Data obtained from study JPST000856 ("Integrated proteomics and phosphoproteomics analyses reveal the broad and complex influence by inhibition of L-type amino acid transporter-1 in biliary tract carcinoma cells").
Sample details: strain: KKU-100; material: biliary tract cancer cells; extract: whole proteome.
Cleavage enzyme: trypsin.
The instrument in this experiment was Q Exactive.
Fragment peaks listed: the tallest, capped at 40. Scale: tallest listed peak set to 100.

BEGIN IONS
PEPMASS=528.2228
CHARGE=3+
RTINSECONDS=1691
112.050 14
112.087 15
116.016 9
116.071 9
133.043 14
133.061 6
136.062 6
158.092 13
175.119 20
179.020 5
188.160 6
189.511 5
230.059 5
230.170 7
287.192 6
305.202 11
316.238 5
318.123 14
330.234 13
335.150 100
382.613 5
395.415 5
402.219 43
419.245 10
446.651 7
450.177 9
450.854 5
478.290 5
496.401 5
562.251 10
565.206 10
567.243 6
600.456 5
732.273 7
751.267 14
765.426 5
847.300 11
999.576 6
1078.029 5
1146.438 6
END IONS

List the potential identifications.
- [TMT6plex]-GN[Deamidated]C[Carbamidomethyl]NRGEN[Deamidated]DC[Carbamidomethyl]R | 0.99

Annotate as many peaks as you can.
ion	m/z
y2	335.150
b2	402.219
y1	175.119
immonium R-NH3	112.087
y2-NH3	318.123
y6	751.267
immonium C(cam)	133.043
y1-NH3	158.092
y4	565.206
b3	562.251
y3	450.177
intact tag	230.170
b8²⁺	567.243
b1	287.192

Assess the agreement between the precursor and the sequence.
The error is +0.2 ppm, given a calculated m/z of 528.2227.